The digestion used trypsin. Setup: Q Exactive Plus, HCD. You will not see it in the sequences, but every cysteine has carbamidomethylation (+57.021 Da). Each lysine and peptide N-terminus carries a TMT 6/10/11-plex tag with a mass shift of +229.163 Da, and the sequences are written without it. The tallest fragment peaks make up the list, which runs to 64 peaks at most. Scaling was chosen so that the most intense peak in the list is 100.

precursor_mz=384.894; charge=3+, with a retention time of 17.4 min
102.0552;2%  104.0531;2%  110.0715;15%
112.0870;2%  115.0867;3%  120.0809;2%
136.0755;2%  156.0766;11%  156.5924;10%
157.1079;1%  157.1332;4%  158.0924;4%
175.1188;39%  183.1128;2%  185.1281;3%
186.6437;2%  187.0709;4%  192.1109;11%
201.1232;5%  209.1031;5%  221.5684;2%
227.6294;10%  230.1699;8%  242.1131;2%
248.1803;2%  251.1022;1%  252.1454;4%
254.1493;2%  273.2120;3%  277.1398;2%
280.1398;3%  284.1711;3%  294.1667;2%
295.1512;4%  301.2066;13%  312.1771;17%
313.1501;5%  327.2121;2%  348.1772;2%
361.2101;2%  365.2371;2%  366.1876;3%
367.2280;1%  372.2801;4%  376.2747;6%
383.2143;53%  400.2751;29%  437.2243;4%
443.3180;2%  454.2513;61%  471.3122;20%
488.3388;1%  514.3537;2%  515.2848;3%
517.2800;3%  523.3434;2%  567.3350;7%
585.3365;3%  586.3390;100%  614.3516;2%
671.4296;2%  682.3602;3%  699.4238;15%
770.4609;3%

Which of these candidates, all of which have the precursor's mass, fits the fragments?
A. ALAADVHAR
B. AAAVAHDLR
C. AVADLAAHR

Answer: C

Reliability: confident
Peaks accounted for:
ion	m/z
y1	175.1188
y2	312.1771
y2(2+)	156.5924
y3	383.2143
y3(2+)	192.1109
y4	454.2513
y4(2+)	227.6294
y5	567.3350
y5(2+)	284.1711
y6	682.3602
b1	301.2066
b2	400.2751
b3	471.3122
b4	586.3390
b5	699.4238
b6	770.4609
y1-18	157.1079
y1-17	158.0924
y2-18	294.1667
y2-17	295.1512
y3-17	366.1876
y4-17	437.2243
a1	273.2120
a2	372.2801
a3	443.3180
a5	671.4296
int. LA-28	157.1332
int. LA	185.1281
int. AD	187.0709
int. AH	209.1031
int. AAH	280.1398
immonium H	110.0715
immonium R-17	112.0870
cleaved tag	230.1699